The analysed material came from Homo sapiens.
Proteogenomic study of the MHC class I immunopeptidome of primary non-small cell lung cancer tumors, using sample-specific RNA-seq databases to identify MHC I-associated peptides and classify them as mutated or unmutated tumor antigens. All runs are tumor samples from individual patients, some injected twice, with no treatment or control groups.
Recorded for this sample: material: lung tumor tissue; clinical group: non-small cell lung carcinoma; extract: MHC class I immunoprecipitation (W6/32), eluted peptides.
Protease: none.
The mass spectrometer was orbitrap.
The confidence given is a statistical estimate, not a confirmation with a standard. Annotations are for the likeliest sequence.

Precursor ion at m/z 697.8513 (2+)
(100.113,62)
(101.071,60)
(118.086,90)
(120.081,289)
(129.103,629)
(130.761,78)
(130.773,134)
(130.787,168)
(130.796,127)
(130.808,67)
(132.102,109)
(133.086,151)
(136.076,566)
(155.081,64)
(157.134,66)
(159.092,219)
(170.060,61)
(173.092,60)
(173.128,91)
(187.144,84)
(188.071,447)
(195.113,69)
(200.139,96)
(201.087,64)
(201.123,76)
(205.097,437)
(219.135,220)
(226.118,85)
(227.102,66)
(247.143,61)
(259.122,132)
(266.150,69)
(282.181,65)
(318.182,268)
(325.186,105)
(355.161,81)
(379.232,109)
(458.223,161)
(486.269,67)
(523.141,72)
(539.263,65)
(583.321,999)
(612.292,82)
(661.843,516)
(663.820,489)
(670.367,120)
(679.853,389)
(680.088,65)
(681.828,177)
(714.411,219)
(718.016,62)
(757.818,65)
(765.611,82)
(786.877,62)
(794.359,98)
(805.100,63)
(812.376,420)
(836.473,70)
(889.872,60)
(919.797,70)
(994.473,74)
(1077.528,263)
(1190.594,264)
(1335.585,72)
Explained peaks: y1 +W at 205.097, y2 +L at 318.182, y4 +PA at 486.269, y5 +P at 583.321, b2 +AE at 201.087, b4 +KE at 458.223, b7 +PEQ at 812.376, b10 +PPA at 1077.528, b10++ at 539.263, b11 +L at 1190.594, b7-H2O at 794.359, a2 at 173.092, int. PPA at 266.150, int. PAL at 282.181, int. PEQ at 355.161, int. PPAL at 379.232, Imm-Q at 101.071, Imm-W at 159.092
Suggested sequence: AEKEPEQPPALW
Certainty: firm, 99%
Mods: none | Share of listed intensity explained: 35% | Bonds covered: 6 of 11 | Organism: Homo sapiens | Observed mass: 1393.688 Da | Order not fixed by the main ion series: A1-E2, K3-E4, P5-Q7, P9-A10